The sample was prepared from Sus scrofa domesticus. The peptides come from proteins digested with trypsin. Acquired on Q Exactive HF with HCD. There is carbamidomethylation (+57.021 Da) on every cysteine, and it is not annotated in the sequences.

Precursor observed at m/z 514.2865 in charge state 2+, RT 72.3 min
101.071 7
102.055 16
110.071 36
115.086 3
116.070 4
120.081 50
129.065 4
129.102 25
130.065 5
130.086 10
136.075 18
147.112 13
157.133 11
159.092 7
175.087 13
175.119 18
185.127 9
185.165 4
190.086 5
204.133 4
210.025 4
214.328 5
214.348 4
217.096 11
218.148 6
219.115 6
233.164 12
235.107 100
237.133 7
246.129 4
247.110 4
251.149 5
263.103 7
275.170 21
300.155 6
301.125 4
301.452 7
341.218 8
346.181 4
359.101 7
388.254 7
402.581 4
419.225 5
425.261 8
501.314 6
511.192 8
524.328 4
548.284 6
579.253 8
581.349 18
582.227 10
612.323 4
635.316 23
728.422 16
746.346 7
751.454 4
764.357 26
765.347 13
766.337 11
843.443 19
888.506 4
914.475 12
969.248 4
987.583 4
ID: IADFGVLHR (prob. 0.99)
PTMs: none
Mass error: -2.5 ppm
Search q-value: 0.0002
Neutral mass: 1026.558 Da
Fragment assignments:
120.081  imm F
110.071  imm H
843.443  y_7
175.119  y_1
581.349  y_5
728.422  y_6
914.475  y_8
157.133  a_2
185.127  b_2
425.261  y_3
300.155  b_3
524.328  y_4
Looks chimeric with: DFESCLGAK, charge 2, m/z 513.73; its peaks: y_1 147.112, y_2 218.148, b_2 263.103, y_3 275.170, y_4 388.254, y_5 548.284, y_6 635.316, y_7 764.357